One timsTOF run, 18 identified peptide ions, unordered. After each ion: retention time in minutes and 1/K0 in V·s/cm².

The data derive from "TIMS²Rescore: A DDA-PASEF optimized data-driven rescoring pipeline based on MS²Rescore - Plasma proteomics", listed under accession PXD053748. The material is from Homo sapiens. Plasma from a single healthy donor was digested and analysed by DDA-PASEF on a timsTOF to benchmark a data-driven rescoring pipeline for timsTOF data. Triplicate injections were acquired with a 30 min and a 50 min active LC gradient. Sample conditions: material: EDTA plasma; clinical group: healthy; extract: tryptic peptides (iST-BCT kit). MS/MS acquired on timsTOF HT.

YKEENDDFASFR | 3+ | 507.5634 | 31.2 min | 0.789
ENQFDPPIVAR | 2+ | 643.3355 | 43.3 min | 0.938
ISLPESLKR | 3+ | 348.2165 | 34.2 min | 0.690
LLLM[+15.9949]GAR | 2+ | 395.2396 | 27.8 min | 0.759
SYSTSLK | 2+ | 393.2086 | 11.8 min | 0.769
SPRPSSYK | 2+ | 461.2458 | 5.6 min | 0.824
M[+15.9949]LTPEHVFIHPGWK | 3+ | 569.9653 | 45.3 min | 0.828
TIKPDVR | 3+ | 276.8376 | 9.4 min | 0.640
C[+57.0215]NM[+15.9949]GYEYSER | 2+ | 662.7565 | 12.1 min | 0.931
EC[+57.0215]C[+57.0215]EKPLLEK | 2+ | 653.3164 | 15.7 min | 0.990
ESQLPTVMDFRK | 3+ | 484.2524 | 45.6 min | 0.803
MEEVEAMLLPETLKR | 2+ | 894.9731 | 50.1 min | 1.182
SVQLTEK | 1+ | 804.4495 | 11.9 min | 1.163
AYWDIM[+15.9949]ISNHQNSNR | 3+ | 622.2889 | 43.1 min | 0.857
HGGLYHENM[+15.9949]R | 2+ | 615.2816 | 5.8 min | 0.933
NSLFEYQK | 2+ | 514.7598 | 33.2 min | 0.860
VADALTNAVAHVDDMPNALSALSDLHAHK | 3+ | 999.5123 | 51.2 min | 1.163
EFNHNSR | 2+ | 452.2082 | 2.1 min | 0.795